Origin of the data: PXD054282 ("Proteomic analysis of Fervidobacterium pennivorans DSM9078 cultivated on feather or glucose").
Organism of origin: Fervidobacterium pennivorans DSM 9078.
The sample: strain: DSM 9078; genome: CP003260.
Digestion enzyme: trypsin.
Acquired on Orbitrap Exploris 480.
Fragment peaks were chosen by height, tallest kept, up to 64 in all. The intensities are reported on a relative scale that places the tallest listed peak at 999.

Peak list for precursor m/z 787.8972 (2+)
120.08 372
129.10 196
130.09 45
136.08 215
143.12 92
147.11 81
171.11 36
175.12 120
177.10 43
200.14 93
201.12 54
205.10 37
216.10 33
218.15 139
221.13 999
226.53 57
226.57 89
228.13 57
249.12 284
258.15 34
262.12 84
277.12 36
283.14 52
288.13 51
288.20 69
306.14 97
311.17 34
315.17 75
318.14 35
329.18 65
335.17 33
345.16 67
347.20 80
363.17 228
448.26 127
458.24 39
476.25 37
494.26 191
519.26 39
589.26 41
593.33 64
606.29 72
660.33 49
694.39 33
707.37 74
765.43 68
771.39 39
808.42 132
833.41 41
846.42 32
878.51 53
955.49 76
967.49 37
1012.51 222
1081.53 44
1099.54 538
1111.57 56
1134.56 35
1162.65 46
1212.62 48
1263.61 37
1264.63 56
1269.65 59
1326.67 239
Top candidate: TFGGISGFTNVFEAK [85%]; else TFGGLSGFTNVFEAK [15%]
The I/L forms fit the peaks equally well.
Mass error: +1.4 ppm | Explained intensity: 78% | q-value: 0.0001 | Protein: 1-deoxy-D-xylulose-5-phosphate synthase (dxs, H9U9M2) | Protein positions: 98-112 | Neutral mass: 1573.780 Da | Order taken from the database: T1-F2, F12-E13
Annotation for the first candidate: 120.08 imm(F) | 129.10 y1-18 | 130.09 y1-17 | 143.12 internal-GI-28 | 147.11 y1 | 171.11 internal-GI | 177.10 internal-FG-28 | 200.14 y2-18 | 201.12 y2-17 | 205.10 internal-FG | 216.10 internal-TN | 218.15 y2 | 221.13 a2 | 228.13 internal-GGI | 249.12 b2 | 258.15 internal-GIS | 262.12 internal-FGG | 277.12 internal-FE | 288.13 b3-18 | 306.14 b3 | 315.17 internal-TNV | 329.18 y3-18 | 335.17 a4 | 345.16 b4-18 | 363.17 b4 | 448.26 a5 | 458.24 b5-18 | 476.25 b5 | 494.26 y4 | 593.33 y5 | 707.37 y6 | 808.42 y7 | 955.49 y8 | 1012.51 y9 | 1081.53 b11 | 1099.54 y10 | 1212.62 y11 | 1269.65 y12 | 1326.67 y13